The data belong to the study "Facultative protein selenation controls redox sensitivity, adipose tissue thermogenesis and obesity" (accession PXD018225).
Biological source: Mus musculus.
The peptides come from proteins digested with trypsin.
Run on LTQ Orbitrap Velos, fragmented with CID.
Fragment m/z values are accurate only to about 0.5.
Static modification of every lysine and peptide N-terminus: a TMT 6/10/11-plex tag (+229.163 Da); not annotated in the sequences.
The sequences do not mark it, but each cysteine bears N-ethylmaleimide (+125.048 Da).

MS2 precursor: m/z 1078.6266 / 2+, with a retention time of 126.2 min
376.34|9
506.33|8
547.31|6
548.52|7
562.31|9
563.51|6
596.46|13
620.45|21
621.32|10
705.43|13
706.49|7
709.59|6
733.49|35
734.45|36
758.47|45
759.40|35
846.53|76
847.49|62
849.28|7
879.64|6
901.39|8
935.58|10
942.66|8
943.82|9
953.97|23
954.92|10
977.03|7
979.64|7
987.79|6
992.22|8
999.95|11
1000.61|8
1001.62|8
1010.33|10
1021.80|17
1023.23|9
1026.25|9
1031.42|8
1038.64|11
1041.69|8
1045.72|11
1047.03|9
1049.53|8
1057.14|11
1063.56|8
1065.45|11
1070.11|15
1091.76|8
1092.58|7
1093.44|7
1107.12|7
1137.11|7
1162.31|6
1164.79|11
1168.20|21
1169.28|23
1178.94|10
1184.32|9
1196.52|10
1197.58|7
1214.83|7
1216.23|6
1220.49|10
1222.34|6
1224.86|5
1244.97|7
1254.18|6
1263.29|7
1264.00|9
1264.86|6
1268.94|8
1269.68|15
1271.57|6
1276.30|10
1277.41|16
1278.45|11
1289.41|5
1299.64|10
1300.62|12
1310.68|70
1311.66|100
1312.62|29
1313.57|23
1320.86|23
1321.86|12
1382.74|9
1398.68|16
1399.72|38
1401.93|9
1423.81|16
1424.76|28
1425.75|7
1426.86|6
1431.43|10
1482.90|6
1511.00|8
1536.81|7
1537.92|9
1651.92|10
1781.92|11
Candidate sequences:
* YLNILPCQVPVWK (0.99)
Chemical formula: C98[13C]8H164N20[15N]2O23S
Calculated mass: 2155.2269 Da
Explained intensity: 24%
Bonds covered: 8 of 12
Protein: GATOR2 complex protein WDR59 (Wdr59, Q8C0M0)
Protein positions: 227-239
Residues the ladder does not order: Y1-L2, P6-Q8, P10-V11
Ions assigned:
376.34 y1
506.33 b2
562.31 y2
620.45 b3
621.32 b3+i
705.43 a4
733.49 b4
758.47 y4
846.53 b5
1299.64 b8
1310.68 y8
1398.68 b9
1423.81 y9
1536.81 y10